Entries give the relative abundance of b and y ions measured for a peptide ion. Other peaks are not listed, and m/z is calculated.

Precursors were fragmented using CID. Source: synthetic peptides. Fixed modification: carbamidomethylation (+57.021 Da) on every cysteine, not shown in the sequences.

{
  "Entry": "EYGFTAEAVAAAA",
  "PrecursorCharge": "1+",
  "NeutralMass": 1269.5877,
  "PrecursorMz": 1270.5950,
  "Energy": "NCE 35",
  "ms2": [[669.288, 10, "b6"], [798.330, 10, "b7"], [869.368, 50, "b8"], [968.436, 180, "b9"], [1039.473, 200, "b10"], [1110.510, 610, "b11"], [1181.547, 1000, "b12"]]
}

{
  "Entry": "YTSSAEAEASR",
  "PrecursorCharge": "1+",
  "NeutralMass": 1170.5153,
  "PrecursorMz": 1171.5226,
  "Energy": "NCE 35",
  "ms2": [[333.188, 80, "y3"], [462.231, 50, "y4"], [533.268, 1000, "y5"], [662.310, 110, "y6"], [710.299, 30, "b7"], [733.348, 100, "y7"], [820.380, 100, "y8"], [839.342, 100, "b8"], [907.412, 290, "y9"], [910.379, 130, "b9"], [1008.459, 30, "y10"]]
}

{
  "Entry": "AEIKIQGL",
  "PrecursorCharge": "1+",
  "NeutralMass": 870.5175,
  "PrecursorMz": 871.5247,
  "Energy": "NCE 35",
  "ms2": [[314.171, 90, "b3"], [317.182, 10, "y3"], [430.266, 30, "y4"], [442.266, 250, "b4"], [555.350, 1000, "b5"], [558.361, 240, "y5"], [671.445, 560, "y6"], [683.409, 800, "b6"], [740.430, 310, "b7"]]
}

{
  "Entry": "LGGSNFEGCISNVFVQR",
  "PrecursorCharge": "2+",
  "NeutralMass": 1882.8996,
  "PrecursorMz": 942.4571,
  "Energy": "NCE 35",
  "ms2": [[303.178, 120, "y2"], [402.246, 220, "y3"], [429.209, 20, "b5"], [549.314, 1000, "y4"], [576.278, 50, "b6"], [648.383, 230, "y5"], [705.320, 120, "b7"], [728.356, 20, "y12++"], [762.342, 330, "b8"], [785.378, 30, "y13++"], [828.894, 20, "y14++"], [849.458, 950, "y7"], [857.404, 70, "y15++"], [885.915, 90, "y16++"], [922.372, 80, "b9"], [962.542, 340, "y8"], [1035.456, 150, "b10"], [1122.488, 230, "b11"], [1179.594, 940, "y10"], [1236.531, 70, "b12"], [1308.636, 450, "y11"], [1335.600, 340, "b13"], [1455.705, 160, "y12"], [1482.668, 110, "b14"], [1569.748, 20, "y13"], [1581.737, 140, "b15"], [1709.795, 90, "b16"]]
}

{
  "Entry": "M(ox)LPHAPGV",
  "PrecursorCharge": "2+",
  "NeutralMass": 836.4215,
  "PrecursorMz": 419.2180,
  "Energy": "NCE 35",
  "ms2": [[175.108, 10, "y2"], [261.127, 290, "b2"], [272.160, 250, "y3"], [289.158, 40, "y6++"], [332.168, 10, "b6++"], [343.198, 60, "y4"], [360.679, 60, "b7++"], [480.257, 10, "y5"], [495.238, 40, "b4"], [566.276, 230, "b5"], [577.309, 1000, "y6"], [690.393, 20, "y7"], [720.350, 70, "b7"]]
}

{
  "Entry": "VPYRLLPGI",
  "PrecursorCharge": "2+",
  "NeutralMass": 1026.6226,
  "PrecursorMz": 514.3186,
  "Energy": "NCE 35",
  "ms2": [[189.123, 10, "y2"], [197.128, 20, "b2"], [286.176, 710, "y3"], [371.734, 20, "b6++"], [399.260, 40, "y4"], [416.258, 10, "y7++"], [420.261, 60, "b7++"], [448.771, 80, "b8++"], [464.784, 400, "y8++"], [629.377, 60, "b5"], [668.445, 20, "y6"], [742.461, 1000, "b6"], [831.509, 60, "y7"], [896.535, 30, "b8"], [928.561, 30, "y8"]]
}

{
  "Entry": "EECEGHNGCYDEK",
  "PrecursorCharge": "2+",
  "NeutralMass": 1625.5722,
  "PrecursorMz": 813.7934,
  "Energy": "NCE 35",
  "ms2": [[259.092, 30, "b2"], [276.155, 370, "y2"], [371.627, 10, "b6++"], [391.182, 80, "y3"], [419.123, 30, "b3"], [511.703, 60, "y8++"], [537.174, 30, "b9++"], [548.166, 90, "b4"], [554.246, 190, "y4"], [618.706, 30, "b10++"], [676.219, 60, "b11++"], [684.751, 360, "y11++"], [714.276, 260, "y5"], [740.741, 410, "b12++"], [742.246, 540, "b6"], [749.272, 200, "y12++"], [771.298, 510, "y6"], [856.289, 160, "b7"], [885.341, 730, "y7"], [913.310, 40, "b8"], [1022.400, 100, "y8"], [1073.341, 90, "b9"], [1079.421, 450, "y9"], [1208.464, 240, "y10"], [1236.404, 170, "b10"], [1351.431, 1000, "b11"], [1480.474, 180, "b12"]]
}

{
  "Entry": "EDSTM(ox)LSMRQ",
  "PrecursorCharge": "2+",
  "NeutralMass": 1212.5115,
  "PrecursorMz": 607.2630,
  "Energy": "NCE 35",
  "ms2": [[245.077, 20, "b2"], [303.178, 330, "y2"], [391.188, 30, "y6++"], [433.157, 30, "b4"], [434.218, 330, "y3"], [441.712, 60, "y7++"], [485.228, 90, "y8++"], [521.250, 1000, "y4"], [534.228, 100, "b9++"], [542.742, 40, "y9++"], [580.192, 150, "b5"], [634.334, 480, "y5"], [693.276, 100, "b6"], [780.308, 50, "b7"], [781.370, 190, "y6"], [882.417, 40, "y7"], [911.349, 60, "b8"], [969.449, 100, "y8"], [1067.450, 220, "b9"]]
}

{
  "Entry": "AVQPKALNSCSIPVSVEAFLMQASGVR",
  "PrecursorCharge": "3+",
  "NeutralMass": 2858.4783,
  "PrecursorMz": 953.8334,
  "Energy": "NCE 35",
  "ms2": [[274.187, 10, "y2"], [331.209, 290, "y3"], [418.241, 210, "y4"], [431.234, 10, "y8++"], [455.261, 10, "b9++"], [489.278, 190, "y5"], [524.319, 40, "b5"], [535.277, 10, "b10++"], [578.793, 20, "b11++"], [595.356, 10, "b6"], [604.808, 30, "y11++"], [617.337, 320, "y6"], [635.335, 40, "b12++"], [654.342, 10, "y12++"], [683.861, 20, "b13++"], [697.858, 10, "y13++"], [708.440, 30, "b7"], [733.395, 70, "b14++"], [747.393, 40, "y14++"], [748.377, 450, "y7"], [776.911, 40, "b15++"], [795.919, 250, "y15++"], [822.483, 50, "b8"], [826.445, 60, "b16++"], [852.461, 20, "y16++"], [861.461, 260, "y8"], [890.967, 80, "b17++"], [909.515, 50, "b9"], [926.485, 250, "b18++"], [975.992, 20, "y18++"], [1000.019, 180, "b19++"], [1008.530, 220, "y9"], [1019.508, 20, "y19++"], [1056.562, 300, "b20++"], [1069.546, 30, "b10"], [1076.530, 40, "y20++"], [1079.567, 120, "y10"], [1122.082, 100, "b21++"], [1133.072, 30, "y21++"], [1156.578, 70, "b11"], [1168.590, 50, "y22++"], [1186.111, 310, "b22++"], [1208.609, 220, "y11"], [1221.630, 430, "b23++"], [1232.638, 20, "y23++"], [1265.146, 1000, "b24++"], [1269.662, 340, "b12"], [1281.164, 50, "y24++"], [1293.656, 100, "b25++"], [1307.678, 60, "y12"], [1343.191, 570, "b26++"], [1345.194, 30, "y25++"], [1366.715, 30, "b13"], [1394.710, 50, "y13"], [1465.783, 40, "b14"], [1590.831, 150, "y15"]]
}

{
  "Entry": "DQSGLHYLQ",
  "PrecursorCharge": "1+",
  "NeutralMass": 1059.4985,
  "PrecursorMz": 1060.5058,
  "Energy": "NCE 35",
  "ms2": [[560.283, 140, "y4"], [638.289, 270, "b6"], [673.367, 20, "y5"], [730.388, 40, "y6"], [801.353, 680, "b7"], [817.420, 100, "y7"], [914.437, 1000, "b8"], [945.479, 80, "y8"]]
}

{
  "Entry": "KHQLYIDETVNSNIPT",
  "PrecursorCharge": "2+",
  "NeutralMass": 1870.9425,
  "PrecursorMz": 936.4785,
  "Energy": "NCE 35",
  "ms2": [[670.367, 10, "b5"], [771.881, 130, "b13++"], [783.451, 30, "b6"], [828.423, 1000, "b14++"], [876.949, 70, "b15++"], [898.478, 30, "b7"], [1027.521, 20, "b8"], [1227.637, 30, "b10"], [1341.680, 10, "b11"], [1542.755, 10, "b13"], [1655.839, 100, "b14"]]
}

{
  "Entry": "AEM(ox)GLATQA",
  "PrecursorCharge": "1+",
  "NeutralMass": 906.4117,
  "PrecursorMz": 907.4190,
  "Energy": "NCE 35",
  "ms2": [[348.122, 20, "b3"], [390.198, 30, "y4"], [405.144, 20, "b4"], [503.282, 20, "y5"], [518.228, 232, "b5"], [560.304, 30, "y6"], [589.265, 525, "b6"], [690.313, 525, "b7"], [707.339, 212, "y7"], [818.371, 1000, "b8"], [836.382, 20, "y8"]]
}

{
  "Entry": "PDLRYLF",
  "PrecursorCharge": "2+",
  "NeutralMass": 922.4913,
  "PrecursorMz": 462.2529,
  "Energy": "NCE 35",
  "ms2": [[166.086, 319, "y1"], [213.087, 275, "b2"], [279.170, 72, "y2"], [323.171, 72, "b5++"], [326.171, 58, "b3"], [356.213, 14, "y5++"], [379.713, 1000, "b6++"], [442.234, 29, "y3"], [482.272, 174, "b4"], [598.335, 174, "y4"], [645.336, 188, "b5"], [711.419, 565, "y5"], [758.420, 768, "b6"], [826.446, 406, "y6"]]
}

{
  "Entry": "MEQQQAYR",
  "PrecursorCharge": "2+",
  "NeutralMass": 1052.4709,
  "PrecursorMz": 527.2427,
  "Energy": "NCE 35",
  "ms2": [[175.119, 200, "y1"], [261.090, 470, "b2"], [269.143, 50, "y4++"], [338.182, 840, "y2"], [389.149, 280, "b3"], [397.201, 680, "y6++"], [409.219, 700, "y3"], [461.723, 170, "y7++"], [537.278, 500, "y4"], [645.266, 200, "b5"], [665.337, 740, "y5"], [716.303, 360, "b6"], [793.395, 1000, "y6"], [879.367, 250, "b7"], [922.438, 160, "y7"]]
}